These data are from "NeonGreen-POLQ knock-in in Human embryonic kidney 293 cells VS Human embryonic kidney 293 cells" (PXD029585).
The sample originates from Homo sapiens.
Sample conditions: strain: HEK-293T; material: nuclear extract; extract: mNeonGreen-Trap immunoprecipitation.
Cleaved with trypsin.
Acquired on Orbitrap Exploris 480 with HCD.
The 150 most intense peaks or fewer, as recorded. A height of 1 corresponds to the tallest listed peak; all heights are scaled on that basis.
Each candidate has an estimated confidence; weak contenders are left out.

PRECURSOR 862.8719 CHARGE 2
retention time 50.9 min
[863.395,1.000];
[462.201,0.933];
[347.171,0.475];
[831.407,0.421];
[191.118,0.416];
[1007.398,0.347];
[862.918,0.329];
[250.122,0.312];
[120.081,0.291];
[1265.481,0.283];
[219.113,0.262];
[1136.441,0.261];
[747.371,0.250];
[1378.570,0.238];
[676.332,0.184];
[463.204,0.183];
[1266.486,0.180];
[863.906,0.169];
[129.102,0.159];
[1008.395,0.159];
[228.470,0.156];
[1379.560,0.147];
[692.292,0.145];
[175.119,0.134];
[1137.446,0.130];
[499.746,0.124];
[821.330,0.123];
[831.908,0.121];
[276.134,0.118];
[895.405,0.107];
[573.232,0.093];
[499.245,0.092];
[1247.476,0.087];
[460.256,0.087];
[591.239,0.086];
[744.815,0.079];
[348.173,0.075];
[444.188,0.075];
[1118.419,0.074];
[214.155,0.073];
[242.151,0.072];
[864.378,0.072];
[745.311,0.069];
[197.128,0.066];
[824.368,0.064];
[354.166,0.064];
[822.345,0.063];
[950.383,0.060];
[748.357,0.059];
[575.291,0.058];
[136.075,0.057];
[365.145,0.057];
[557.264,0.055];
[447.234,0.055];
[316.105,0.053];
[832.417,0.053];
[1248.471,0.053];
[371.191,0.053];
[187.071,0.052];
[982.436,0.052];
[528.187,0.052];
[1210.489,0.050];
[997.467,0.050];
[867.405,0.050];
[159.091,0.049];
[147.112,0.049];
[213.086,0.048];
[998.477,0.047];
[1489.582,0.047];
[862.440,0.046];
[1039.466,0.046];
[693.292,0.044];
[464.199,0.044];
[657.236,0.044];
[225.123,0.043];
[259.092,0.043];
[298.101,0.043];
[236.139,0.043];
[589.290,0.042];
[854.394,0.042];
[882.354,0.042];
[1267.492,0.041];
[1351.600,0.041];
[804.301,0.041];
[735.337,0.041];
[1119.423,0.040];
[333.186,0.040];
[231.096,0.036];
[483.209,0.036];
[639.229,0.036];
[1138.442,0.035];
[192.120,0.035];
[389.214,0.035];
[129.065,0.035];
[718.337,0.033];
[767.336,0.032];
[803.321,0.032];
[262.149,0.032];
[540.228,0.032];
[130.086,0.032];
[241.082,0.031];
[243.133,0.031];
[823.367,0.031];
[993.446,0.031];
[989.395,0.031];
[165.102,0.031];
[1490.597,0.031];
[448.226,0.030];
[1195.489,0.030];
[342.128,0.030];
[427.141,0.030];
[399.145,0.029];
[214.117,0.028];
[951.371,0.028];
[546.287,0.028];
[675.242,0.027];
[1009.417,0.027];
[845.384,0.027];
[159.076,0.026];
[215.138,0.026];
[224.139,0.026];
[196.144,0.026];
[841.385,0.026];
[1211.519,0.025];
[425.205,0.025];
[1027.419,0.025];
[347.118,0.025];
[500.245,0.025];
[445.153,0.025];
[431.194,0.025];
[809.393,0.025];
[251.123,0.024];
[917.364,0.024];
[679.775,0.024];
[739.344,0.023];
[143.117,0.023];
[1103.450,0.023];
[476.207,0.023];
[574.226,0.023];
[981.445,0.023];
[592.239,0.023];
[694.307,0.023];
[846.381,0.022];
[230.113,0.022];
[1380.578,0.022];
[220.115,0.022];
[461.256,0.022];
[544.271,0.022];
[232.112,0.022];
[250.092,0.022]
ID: AFQLEEGEETEPDCK (confidence 99%)
Modifications: none
Formula: C72H109N17O30S
Calculated mass: 1723.7247 Da
Bond coverage: 13 of 14
Observed mass: 1723.729 Da
Annotation: y(1)+ (147.112) | y(2)+ (250.122) | y(3)+ (365.145) | y(4)+ (462.201) | y(5)+ (591.239) | y(6)+ (692.292) | y(7)+ (821.330) | y(8)+ (950.383) | y(9)+ (1007.398) | y(10)+ (1136.441) | y(11)+ (1265.481) | y(12)+ (1378.570) | b(2)+ (219.113) | b(3)+ (347.171) | b(4)+ (460.256) | b(5)+ (589.290) | b(6)+ (718.337) | y(1)-H2O+ (129.102) | y(1)-NH3+ (130.086) | y(2)-H2O+ (232.112) | y(4)-H2O+ (444.188) | y(5)-H2O+ (573.232) | y(7)-H2O+ (803.321) | y(7)-NH3+ (804.301) | y(9)-H2O+ (989.395) | y(10)-H2O+ (1118.419) | y(11)-H2O+ (1247.476) | y(13)-NH3+ (1489.582) | y(13)-H2O++ (744.815) | a(2)+ (191.118) | internal EG-CO (159.076) | internal EG (187.071) | internal PD (213.086) | internal QL-CO (214.155) | internal LE-CO (215.138) | internal LE-H2O (225.123) | internal ET (231.096) | internal EE-H2O (241.082) | internal QL (242.151) | internal LE (243.133) | internal EE (259.092) | internal FQ (276.134) | internal EPD (342.128) | internal QLE (371.191) | internal EEGE (445.153) | imm. F (120.081) | a(2)+ M+1 (192.120) | b(2)+ M+1 (220.115) | y(2)+ M+1 (251.123) | b(3)+ M+1 (348.173) | b(4)+ M+1 (461.256) | y(4)+ M+1 (463.204) | y(5)+ M+1 (592.239) | y(6)+ M+1 (693.292) | y(13)-H2O++ M+1 (745.311) | y(9)+ M+1 (1008.395) | y(10)-H2O+ M+1 (1119.423) | y(10)+ M+1 (1137.446) | y(10)+ M+2 (1138.442) | y(11)-H2O+ M+1 (1248.471) | y(11)+ M+1 (1266.486) | y(11)+ M+2 (1267.492) | y(13)-NH3+ M+1 (1490.597)